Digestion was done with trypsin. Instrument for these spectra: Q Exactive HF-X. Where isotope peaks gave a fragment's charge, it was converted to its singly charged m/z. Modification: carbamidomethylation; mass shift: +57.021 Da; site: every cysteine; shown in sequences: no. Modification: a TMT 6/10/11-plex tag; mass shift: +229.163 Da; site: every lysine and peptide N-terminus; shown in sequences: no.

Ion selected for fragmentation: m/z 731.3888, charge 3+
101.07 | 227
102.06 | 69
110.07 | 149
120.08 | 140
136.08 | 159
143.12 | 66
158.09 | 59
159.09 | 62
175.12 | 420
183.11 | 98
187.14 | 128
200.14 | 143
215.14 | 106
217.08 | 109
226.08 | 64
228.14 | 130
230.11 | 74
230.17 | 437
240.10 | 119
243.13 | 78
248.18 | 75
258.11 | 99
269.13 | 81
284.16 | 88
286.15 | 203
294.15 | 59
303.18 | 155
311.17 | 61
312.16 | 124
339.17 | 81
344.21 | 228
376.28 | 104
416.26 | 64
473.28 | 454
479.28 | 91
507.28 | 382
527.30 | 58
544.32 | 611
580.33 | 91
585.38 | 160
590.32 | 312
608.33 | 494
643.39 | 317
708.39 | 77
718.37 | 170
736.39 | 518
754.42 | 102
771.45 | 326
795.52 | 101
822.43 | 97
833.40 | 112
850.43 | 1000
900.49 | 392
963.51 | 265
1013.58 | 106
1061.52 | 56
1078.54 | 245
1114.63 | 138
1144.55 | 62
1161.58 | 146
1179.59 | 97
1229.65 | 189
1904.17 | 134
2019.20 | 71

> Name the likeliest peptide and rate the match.
1. NYTQNIDTLEQVAGIQR: almost certain, 99%

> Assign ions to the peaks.
y1	175.12
y2	303.18
y3	416.26
y4	473.28
y5	544.32
y6	643.39
y7	771.45
y8	900.49
y9	1013.58
y10	1114.63
y11	1229.65
b1	344.21
b2	507.28
b3	608.33
b4	736.39
b5	850.43
b6	963.51
b7	1078.54
b8	1179.59
y1-NH3	158.09
y2-NH3	286.15
y5-NH3	527.30
y7-NH3	754.42
b3-H2O	590.32
b4-H2O	718.37
b5-NH3	833.40
b7-NH3	1061.52
b8-H2O	1161.58
a2	479.28
a3	580.33
a4	708.39
a5	822.43
TL-CO internal	187.14
NI-CO internal	200.14
TL internal	215.14
DT internal	217.08
NI internal	228.14
TQ internal	230.11
EQ-H2O internal	240.10
LE internal	243.13
EQ internal	258.11
immonium Q	101.07
immonium E	102.06
immonium Y	136.08
whole tag	230.17